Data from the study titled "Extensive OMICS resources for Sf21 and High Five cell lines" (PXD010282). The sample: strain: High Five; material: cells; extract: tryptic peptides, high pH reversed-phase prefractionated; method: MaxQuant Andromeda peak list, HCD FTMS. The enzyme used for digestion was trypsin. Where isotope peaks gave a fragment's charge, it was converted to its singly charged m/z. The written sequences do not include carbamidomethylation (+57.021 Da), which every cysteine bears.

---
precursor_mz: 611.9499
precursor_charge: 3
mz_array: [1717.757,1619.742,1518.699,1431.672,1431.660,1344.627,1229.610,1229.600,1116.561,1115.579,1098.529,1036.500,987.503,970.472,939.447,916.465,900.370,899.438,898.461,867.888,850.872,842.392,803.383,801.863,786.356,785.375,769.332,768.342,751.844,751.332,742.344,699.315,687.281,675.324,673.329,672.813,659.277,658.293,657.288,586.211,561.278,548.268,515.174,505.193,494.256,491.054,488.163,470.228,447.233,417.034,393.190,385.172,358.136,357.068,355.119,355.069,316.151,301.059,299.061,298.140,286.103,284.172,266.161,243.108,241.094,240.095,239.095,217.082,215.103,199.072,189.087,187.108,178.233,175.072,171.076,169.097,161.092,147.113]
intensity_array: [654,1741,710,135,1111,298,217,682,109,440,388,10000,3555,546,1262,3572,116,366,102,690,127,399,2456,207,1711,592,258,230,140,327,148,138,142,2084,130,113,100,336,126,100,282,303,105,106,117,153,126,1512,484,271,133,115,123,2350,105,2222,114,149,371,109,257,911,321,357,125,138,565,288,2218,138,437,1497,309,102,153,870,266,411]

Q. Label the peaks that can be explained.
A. 147.113 y1, 161.092 internal-TS-CO, 171.076 internal-TS-H2O, 175.072 internal-SS, 187.108 a2, 189.087 internal-TS, 199.072 internal-DT-H2O, 215.103 b2, 217.082 internal-DT, 243.108 internal-NQ, 266.161 y2-H2O, 284.172 y2, 298.140 b3-H2O, 316.151 b3, 358.136 internal-DNQ, 385.172 b4-H2O, 447.233 y3, 494.256 y8++, 561.278 y4, 658.293 y5-NH3, 672.813 y11++, 675.324 y5, 751.332 y13-NH3++, 786.356 y6-NH3, 801.863 y14-NH3++, 803.383 y6, 867.888 y15++, 899.438 y7-NH3, 900.370 b9-H2O, 916.465 y7, 970.472 y8-NH3, 987.503 y8, 1098.529 y9-NH3, 1229.600 y10, 1344.627 y11, 1431.660 y12, 1518.699 y13, 1619.742 y14, 1717.757 y15-NH3

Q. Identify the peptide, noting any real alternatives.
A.
  VDTSSDNQALQNNYHK - very high, 99%